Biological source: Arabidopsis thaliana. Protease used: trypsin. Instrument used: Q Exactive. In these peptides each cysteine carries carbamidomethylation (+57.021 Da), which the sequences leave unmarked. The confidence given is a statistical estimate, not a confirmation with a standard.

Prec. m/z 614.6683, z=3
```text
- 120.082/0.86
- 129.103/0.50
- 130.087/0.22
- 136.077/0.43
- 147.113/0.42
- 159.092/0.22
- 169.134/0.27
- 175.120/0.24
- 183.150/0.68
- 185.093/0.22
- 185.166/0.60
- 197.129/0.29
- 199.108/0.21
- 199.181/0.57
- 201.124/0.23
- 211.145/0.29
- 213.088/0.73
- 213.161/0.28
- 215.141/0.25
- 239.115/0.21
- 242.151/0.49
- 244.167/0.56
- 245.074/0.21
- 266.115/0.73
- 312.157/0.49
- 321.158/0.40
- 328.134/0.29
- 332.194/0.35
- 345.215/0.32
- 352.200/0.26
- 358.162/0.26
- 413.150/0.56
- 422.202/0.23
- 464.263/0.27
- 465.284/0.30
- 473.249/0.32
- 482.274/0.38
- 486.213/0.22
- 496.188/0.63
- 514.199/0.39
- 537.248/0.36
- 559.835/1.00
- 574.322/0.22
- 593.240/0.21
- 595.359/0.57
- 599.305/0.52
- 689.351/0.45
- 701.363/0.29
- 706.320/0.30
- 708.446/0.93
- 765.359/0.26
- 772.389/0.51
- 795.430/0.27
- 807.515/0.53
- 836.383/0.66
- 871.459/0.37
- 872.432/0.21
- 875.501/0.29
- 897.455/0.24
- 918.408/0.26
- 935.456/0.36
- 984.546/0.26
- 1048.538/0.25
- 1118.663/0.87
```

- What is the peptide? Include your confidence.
  [Gln->pyro-Glu]-QGPM[Oxidation]TPLPDVVIIHTPK (almost certain, 99%)

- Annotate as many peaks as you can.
  y1-H2O (129.103), y1-NH3 (130.087), y1 (147.113), y2 (244.167), b3 (266.115), int(PDV) (312.157), y3 (345.215), int(IHT) (352.200), b4 (413.150), y4-H2O (464.263), int(IIHT) (465.284), y4 (482.274), b5-H2O (496.188), b5 (514.199), y10²⁺ (559.835), b6-H2O (593.240), y5 (595.359), b7-H2O (706.320), y6 (708.446), y7 (807.515), b9-H2O (918.408), y10 (1118.663)

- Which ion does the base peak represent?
  That's y10²⁺ at m/z 559.835, in other words the last 10 residues (PDVVIIHTPK), charge 2+.

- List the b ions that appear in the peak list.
  b3, b4 and b5.